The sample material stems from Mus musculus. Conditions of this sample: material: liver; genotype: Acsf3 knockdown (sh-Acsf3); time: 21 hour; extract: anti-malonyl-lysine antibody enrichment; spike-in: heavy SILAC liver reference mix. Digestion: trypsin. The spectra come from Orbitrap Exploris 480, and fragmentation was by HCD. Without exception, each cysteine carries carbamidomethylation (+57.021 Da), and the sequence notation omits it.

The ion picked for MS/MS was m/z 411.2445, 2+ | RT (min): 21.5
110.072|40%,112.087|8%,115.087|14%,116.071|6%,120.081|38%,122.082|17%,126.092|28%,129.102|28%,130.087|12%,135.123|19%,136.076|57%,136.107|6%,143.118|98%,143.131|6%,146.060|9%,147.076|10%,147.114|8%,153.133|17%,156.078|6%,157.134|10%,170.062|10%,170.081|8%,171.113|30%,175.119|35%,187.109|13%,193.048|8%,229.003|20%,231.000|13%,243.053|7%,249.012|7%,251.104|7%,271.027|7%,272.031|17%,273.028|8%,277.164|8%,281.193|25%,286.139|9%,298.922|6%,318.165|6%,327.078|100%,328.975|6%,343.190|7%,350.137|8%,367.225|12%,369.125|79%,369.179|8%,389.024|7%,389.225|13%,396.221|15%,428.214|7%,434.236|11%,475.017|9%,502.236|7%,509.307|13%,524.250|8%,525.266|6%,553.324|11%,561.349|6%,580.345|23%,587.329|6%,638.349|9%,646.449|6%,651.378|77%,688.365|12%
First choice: AVAALDGAK(+6) [0.99]
Molecular formula: C29[13C]6H62N10O12; Precursor mass error: -0.7 ppm; Intensity explained: 29%; Bond coverage: 6 of 8; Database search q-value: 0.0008; Organism: Mus musculus; Observed mass: 820.474 Da
Peak labels: a2 143.118, y7 651.378, b2 171.113, y3 281.193, y6 580.345, y1-H2O 135.123, y1 153.133, y4 396.221, y5 509.307, int LDG 286.139, y1-NH3 136.107